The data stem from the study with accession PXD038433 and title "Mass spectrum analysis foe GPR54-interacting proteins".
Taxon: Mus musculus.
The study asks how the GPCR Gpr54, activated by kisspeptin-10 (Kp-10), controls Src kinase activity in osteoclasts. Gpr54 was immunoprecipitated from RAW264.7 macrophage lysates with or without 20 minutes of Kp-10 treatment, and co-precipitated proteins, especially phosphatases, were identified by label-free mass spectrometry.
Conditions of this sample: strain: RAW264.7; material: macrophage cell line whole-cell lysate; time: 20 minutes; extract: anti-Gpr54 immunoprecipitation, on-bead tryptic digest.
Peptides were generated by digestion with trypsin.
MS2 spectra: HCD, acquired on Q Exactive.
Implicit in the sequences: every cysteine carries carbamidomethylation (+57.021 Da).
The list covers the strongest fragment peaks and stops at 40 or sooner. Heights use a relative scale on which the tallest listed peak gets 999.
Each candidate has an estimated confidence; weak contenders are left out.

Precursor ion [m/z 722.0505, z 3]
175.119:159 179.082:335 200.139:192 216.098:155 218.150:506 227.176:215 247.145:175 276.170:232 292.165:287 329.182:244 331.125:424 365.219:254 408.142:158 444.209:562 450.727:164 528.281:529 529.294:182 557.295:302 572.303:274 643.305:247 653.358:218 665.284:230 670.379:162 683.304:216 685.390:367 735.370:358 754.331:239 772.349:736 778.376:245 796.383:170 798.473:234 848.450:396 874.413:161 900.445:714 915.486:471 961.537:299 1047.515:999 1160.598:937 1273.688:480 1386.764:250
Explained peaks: 179.08 a(1), 200.14 y(2)-18, 216.10 int(TN), 218.15 y(2), 227.18 int(LL), 276.17 int(FK), 329.18 int(TNL), 331.13 int(DTN), 365.22 y(3), 408.14 int(EDY), 444.21 int(DTNL), 450.73 y(7)^2+, 528.28 y(4), 643.31 y(5), 653.36 y(16)^3+, 665.28 b(5), 754.33 y(6)-18, 772.35 y(6), 778.38 b(6), 900.45 y(7), 915.49 y(15)^2+, 1047.52 y(8), 1160.60 y(9), 1273.69 y(10), 1386.76 y(11)
Proposed peptide: [+43.0058]-YKDTNLLILFKEDYFAK
Estimated confidence: low
Competing matches: YK[+43.0058]DTNLLILFKEDYFAK - very low
Protein match: Lupus La protein homolog (Ssb, P32067)
Location: 175-191